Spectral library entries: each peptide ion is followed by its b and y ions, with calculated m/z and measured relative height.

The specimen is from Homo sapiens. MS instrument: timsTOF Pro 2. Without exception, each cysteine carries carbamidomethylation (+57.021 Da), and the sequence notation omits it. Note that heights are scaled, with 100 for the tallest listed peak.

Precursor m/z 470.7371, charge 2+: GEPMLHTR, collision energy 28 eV
276.17[80%] y2
413.23[52%] y3
526.31[96%] y4
657.35[100%] y5
754.40[74%] y6

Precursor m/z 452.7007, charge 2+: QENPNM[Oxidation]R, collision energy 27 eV
258.11[26%] b2
322.15[85%] y2
372.15[31%] b3
436.20[30%] y3
533.25[100%] y4
647.29[17%] y5
776.34[14%] y6

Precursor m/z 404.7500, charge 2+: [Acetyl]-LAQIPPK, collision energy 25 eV
244.17[26%] y2
341.22[100%] y3
355.20[37%] b3
454.30[12%] y4
468.28[28%] b4
565.33[20%] b5
662.39[5%] b6

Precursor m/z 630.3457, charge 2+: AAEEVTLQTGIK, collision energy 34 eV
260.20[13%] y2
272.12[30%] b3
317.22[14%] y3
401.17[24%] b4
418.27[39%] y4
500.24[23%] b5
546.32[32%] y5
659.41[38%] y6
760.46[100%] y7
859.52[30%] y8
988.57[36%] y9
1117.61[5%] y10

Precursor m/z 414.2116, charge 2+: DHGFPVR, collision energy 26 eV
253.09[100%] b2
310.11[50%] b3
371.24[74%] y3
457.18[68%] b4
518.31[15%] y4
575.33[52%] y5

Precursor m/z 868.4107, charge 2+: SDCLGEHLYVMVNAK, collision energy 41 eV
332.19[86%] y3
363.10[100%] b3
533.20[84%] b5
562.30[65%] y5
662.24[20%] b6
824.43[47%] y7
937.52[78%] y8
1203.62[20%] y10
1305.56[45%] b11

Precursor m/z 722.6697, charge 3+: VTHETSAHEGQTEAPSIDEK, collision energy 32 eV
276.16[28%] y2
338.18[79%] b3
344.68[9%] y6^2
380.20[20%] y7^2
391.18[31%] y3
432.20[66%] b8^2
467.22[44%] b4
496.73[98%] b9^2
504.27[21%] y4
525.24[26%] b10^2
559.27[15%] y10^2
568.27[20%] b5
589.27[82%] b11^2
591.30[17%] y5
639.79[46%] b12^2
652.30[36%] y12^2
655.30[22%] b6
688.35[100%] y6
704.31[85%] b13^2
720.83[25%] y13^2
726.34[20%] b7
739.83[99%] b14^2
756.35[30%] y14^2
759.39[72%] y7
799.87[8%] y15^2
831.87[4%] b16^2
850.39[72%] y16^2
863.40[17%] b8
888.41[28%] b17^2
888.43[85%] y8
914.91[61%] y17^2
945.93[35%] b18^2
983.44[20%] y18^2
989.48[27%] y9
992.44[17%] b9
1010.45[15%] b19^2
1049.46[9%] b10
1117.54[15%] y10
1174.56[45%] y11
1278.57[13%] b12